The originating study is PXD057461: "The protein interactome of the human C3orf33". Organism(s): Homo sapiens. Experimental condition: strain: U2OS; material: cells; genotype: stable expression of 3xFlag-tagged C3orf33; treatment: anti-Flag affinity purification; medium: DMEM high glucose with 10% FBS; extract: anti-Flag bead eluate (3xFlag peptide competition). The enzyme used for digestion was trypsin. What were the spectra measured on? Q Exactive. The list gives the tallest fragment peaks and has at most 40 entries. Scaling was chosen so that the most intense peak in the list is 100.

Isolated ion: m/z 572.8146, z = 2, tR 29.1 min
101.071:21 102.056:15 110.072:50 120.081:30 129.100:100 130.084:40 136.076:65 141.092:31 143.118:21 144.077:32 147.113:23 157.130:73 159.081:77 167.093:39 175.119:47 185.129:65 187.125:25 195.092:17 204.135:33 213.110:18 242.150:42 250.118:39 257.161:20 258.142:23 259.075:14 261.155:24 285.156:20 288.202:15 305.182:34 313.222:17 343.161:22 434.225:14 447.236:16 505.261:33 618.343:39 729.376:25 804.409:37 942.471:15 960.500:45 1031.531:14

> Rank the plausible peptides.
#1 LAGVE[Carbamidomethyl]LAETGK 90%

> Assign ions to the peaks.
y1 at 147.113, y2 at 204.135, y3 at 305.182, y4 at 434.225, y5 at 505.261, y6 at 618.343, y7 at 804.409, y9 at 960.500, y10 at 1031.531, b2 at 185.129, b3 at 242.150, int GVE[Carbamidomethyl] at 343.161, immonium E at 102.056

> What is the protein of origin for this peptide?
Protein C3orf33 (C3orf33, Q6P1S2), residues 118 to 128.

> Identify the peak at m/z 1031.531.
Ion: y10. m/z: 1031.531. Corresponds to the last 10 residues (AGVELAETGK), charge 1+.